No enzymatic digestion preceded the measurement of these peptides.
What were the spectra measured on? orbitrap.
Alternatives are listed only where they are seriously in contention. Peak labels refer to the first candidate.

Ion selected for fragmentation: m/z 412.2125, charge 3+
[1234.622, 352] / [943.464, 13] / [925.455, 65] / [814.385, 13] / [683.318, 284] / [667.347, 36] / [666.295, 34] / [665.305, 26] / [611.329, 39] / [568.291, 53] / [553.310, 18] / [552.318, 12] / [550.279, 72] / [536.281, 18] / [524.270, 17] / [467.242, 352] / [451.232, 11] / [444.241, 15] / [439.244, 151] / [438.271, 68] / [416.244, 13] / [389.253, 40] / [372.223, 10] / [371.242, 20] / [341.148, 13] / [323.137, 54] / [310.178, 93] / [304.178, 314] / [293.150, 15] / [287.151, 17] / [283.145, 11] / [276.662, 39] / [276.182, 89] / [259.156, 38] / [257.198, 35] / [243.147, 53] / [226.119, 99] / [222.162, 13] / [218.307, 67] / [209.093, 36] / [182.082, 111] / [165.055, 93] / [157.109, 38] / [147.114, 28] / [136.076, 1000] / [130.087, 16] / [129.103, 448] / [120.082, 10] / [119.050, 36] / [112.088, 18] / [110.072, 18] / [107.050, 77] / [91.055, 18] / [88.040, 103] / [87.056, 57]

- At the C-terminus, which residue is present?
  It is tyrosine (Y).

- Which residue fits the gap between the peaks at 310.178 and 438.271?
  The gap amounts to 128.093; the matching residue is lysine (K) at residue mass 128.095.

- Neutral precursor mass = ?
  Mass (neutral) 1233.616 Da, computed as (m/z − 1.00728) × 3.

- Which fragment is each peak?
  87.056 -> immonium N; 88.040 -> immonium D; 112.088 -> immonium R-NH3; 120.082 -> immonium F; 136.076 -> immonium Y; 182.082 -> y1; 243.147 -> int(NK); 257.198 -> int(KK); 276.182 -> a2; 276.662 -> y4++; 287.151 -> b2-NH3; 293.150 -> y2-NH3; 304.178 -> b2; 310.178 -> y2; 371.242 -> int(NKK); 438.271 -> y3; 439.244 -> a3; 467.242 -> b3; 550.279 -> b4-H2O; 552.318 -> y4; 568.291 -> b4; 665.305 -> b5-H2O; 666.295 -> b5-NH3; 667.347 -> y5; 683.318 -> b5; 925.455 -> b7; 1234.622 -> prec

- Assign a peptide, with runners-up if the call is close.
    RFYTDNKKY, confident, 99%

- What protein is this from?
  Ribosome biogenesis protein WDR12 (WDR12, Q9GZL7), residues 7 to 15.

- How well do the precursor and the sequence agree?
  With a calculated m/z of 412.2120, the error comes to +1.2 ppm.

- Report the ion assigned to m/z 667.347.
  The ion y5 gives the peak at m/z 667.347; it corresponds to the last 5 residues (DNKKY), charge 1+.

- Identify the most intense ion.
  m/z 136.076 is identified as immonium Y, representing the immonium ion of tyrosine.